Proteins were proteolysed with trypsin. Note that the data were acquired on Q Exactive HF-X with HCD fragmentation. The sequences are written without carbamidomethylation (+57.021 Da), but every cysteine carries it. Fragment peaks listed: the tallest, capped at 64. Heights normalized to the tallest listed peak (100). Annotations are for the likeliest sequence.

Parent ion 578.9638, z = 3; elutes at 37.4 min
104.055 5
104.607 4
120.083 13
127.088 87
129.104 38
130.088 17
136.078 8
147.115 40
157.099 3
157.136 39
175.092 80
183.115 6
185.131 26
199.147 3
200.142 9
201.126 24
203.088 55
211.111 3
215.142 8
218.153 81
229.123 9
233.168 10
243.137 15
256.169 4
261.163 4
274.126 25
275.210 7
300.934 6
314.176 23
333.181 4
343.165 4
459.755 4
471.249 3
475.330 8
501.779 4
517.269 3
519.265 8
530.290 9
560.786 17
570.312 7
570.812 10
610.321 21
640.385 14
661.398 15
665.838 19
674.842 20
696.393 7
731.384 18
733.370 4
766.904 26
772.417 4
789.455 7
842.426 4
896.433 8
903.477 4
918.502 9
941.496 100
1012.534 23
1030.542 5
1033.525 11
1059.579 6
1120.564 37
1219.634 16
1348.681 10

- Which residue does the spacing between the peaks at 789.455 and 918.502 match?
  Delta = 129.047; match: glutamate (E) (residue mass 129.043).

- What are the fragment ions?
  147.115 (y1) | 275.210 (y2) | 475.330 (y4) | 661.398 (y6) | 789.455 (y7) | 918.502 (y8) | 459.755 (y8^2) | 1033.525 (y9) | 517.269 (y9^2) | 1120.564 (y10) | 560.786 (y10^2) | 1219.634 (y11) | 610.321 (y11^2) | 1348.681 (y12) | 674.842 (y12^2) | 731.384 (y13^2) | 766.904 (y14^2) | 203.088 (b2) | 274.126 (b3) | 129.104 (y1-18) | 130.088 (y1-17) | 665.838 (y12-18^2) | 175.092 (a2) | 157.136 (int AI-28) | 183.115 (int SL-18) | 185.131 (int AI) | 201.126 (int SL) | 211.111 (int EV-18) | 215.142 (int IE-28) | 229.123 (int EV) | 243.137 (int IE) | 314.176 (int AIE) | 104.055 (immonium M)

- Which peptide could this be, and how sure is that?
  AMAIEVSDEQGESLKK (confident, 99%)
Likely interfering peptide: VGVIRDWDAK, charge 2, m/z 579.83; its peaks: 157.099 (b2) | 218.153 (y2) | 256.169 (b3) | 333.181 (y3) | 519.265 (y4) | 640.385 (b6) | 903.477 (y7) | 941.496 (b8) | 1012.534 (b9) | 1059.579 (y9)